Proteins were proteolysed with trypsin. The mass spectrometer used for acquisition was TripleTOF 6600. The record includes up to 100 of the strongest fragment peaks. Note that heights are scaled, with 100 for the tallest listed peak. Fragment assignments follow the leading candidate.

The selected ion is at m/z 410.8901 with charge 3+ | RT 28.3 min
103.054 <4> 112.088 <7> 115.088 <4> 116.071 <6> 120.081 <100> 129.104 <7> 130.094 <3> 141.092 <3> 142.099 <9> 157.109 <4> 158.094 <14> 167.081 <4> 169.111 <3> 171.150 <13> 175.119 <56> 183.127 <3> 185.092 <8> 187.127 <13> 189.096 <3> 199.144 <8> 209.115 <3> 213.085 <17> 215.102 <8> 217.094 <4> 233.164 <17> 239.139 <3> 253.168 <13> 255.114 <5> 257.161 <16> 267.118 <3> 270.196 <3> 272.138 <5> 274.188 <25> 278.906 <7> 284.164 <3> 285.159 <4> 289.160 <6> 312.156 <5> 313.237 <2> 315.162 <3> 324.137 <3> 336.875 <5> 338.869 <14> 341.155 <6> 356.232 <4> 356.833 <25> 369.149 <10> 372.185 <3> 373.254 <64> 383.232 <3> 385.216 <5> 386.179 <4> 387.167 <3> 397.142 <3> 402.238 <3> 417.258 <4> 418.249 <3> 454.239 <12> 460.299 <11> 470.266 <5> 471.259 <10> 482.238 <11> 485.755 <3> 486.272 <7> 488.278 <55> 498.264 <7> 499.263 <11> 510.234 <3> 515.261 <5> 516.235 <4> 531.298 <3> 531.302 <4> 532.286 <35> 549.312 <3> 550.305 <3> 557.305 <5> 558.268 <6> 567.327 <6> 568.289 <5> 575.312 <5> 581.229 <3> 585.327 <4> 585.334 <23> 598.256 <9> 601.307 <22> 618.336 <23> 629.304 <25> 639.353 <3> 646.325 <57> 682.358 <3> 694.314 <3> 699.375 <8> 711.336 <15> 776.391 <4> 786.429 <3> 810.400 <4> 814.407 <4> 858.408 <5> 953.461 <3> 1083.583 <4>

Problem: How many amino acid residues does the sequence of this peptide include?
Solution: Number of residues: 10.

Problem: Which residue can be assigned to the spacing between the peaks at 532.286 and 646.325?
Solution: Here the gap is 114.039, a match for asparagine (N) with its residue mass of 114.043.

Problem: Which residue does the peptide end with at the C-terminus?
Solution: The residue is arginine (R).

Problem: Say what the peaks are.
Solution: imm(F) (120.081), y3+ (373.254), b5+ (646.325), y1+ (175.119), y4+ (488.278), b4+ (532.286), y2+ (274.188), b5-NH3+ (629.304), y5+ (585.334), a5+ (618.336), PD internal (213.085), a2+ (233.164), y2-NH3+ (257.161), y1-NH3+ (158.094), VV-CO internal (171.150), LRDN internal (499.263), y4-NH3+ (471.259), PD-CO internal (185.092), DV internal (215.102), VV internal (199.144), y6+ (699.375), imm(R-NH3) (112.088), y5-H2O+ (567.327), y4-H2O+ (470.266), y7+++ (272.138), PDV internal (312.156), LRD internal (385.216), b7+ (858.408), b4-NH3+ (515.261), y9+ (1083.583), b3+ (417.258), y1-H2O+ (157.109), RDN internal (386.179), y3-NH3+ (356.232), y7+ (814.407), y5-H2O++ (284.164), y6-NH3+ (682.358), y8++ (485.755), y8-NH3+ (953.461)

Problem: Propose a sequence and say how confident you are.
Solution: FLRDNPDVVR
Reliability: 99%